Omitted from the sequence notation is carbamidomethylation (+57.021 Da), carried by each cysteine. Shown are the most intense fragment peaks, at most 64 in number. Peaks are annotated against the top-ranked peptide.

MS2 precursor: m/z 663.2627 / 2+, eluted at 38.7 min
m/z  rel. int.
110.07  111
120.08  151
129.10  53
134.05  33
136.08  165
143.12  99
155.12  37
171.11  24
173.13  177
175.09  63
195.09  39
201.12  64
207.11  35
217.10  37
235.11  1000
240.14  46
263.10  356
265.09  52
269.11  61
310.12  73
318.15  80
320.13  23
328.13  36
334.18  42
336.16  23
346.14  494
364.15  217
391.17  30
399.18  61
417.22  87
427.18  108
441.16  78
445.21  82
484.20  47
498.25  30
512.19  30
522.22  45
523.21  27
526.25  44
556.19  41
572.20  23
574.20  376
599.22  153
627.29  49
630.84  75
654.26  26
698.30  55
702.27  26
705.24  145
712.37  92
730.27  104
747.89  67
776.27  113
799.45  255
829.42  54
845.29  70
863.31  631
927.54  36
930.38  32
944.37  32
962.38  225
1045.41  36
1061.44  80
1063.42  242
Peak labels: 134.05 (y1 +D), 265.09 (y2 +M), 574.20 (y5 +HGD), 705.24 (y6 +M), 776.27 (y7 +A), 863.31 (y8 +S), 962.38 (y9 +V), 1063.42 (y10 +T), 263.10 (b2 +DF), 364.15 (b3 +T), 1061.44 (b10), 556.19 (y5-H2O), 845.29 (y8-H2O), 944.37 (y9-H2O), 1045.41 (y10-H2O), 523.21 (y10-H2O 2+), 346.14 (b3-H2O), 445.21 (b4-H2O), 522.22 (b10-H2O 2+), 235.11 (a2), 336.16 (a3), 654.26 (precursor-H2O 2+), 173.13 (int. TV-CO), 195.09 (int. HG), 201.12 (int. TV), 269.11 (int. MH), 310.12 (int. HGD), 427.18 (int. SAMH), 441.16 (int. MHGD), 110.07 (Imm-H), 120.08 (Imm-F)
Match: DFTVSAMHGDMD
Posterior probability: 99%
Alternatives: -
Calculated monoisotopic mass: 1324.5064 Da; Share of listed intensity explained: 71%; Protein: Eukaryotic initiation factor 4A-I (EIF4A1, P60842); Organism: Homo sapiens; Precursor neutral mass: 1324.511 Da; Residues the ladder does not order: D1-F2, H8-D10

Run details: The sample comes from Homo sapiens. Acquired with HCD fragmentation.